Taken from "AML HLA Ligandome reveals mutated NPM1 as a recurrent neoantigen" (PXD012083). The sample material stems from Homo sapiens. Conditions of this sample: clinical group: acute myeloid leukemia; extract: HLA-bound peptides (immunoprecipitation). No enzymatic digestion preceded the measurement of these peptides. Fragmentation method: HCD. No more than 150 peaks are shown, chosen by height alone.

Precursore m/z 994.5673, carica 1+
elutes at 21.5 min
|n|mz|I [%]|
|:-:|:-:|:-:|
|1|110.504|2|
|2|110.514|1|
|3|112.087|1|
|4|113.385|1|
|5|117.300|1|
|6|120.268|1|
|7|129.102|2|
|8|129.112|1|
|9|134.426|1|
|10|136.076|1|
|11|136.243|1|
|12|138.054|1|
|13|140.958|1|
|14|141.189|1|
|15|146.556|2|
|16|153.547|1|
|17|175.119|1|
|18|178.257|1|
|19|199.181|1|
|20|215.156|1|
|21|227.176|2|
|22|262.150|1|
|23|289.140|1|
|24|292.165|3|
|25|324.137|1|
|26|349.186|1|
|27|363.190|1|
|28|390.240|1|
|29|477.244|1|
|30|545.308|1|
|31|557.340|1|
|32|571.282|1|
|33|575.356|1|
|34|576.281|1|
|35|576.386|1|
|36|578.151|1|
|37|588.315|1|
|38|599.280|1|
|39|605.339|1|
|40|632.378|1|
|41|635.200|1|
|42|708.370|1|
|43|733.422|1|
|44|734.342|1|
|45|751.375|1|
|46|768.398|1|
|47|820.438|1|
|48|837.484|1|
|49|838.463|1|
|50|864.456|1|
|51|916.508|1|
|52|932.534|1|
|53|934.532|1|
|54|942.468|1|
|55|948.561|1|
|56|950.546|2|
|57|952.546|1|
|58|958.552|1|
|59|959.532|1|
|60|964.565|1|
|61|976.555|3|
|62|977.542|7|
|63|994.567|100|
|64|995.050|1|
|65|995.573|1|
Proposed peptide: IIYKGGTSR
Match probability: 0.99
Formula: C44H75N13O13
Calculated mass: 993.5607 Da
Precursor mass error: -0.7 ppm
Explained intensity: 85%
Bonds covered: 7 of 8
Source protein: Gelsolin (GSN, P06396)
Protein positions: 545-553
Taxon: Homo sapiens
Order not shown by the fragments: none
Assigned peaks:
* 175.119 = y(1)
* 262.150 = y(2)
* 477.244 = y(5)
* 605.339 = y(6)
* 768.398 = y(7)
* 227.176 = b(2)
* 390.240 = b(3)
* 575.356 = b(5)
* 632.378 = b(6)
* 733.422 = b(7)
* 588.315 = y(6)-NH3
* 751.375 = y(7)-NH3
* 864.456 = y(8)-NH3
* 557.340 = b(5)-H2O
* 199.181 = a(2)
* 976.555 = precursor-H2O
* 977.542 = precursor-NH3
* 994.567 = precursor
* 292.165 = int YK
* 349.186 = int YKG
* 112.087 = immonium R-NH3
* 129.112 = immonium R
* 136.076 = immonium Y
* 995.573 = precursor M+1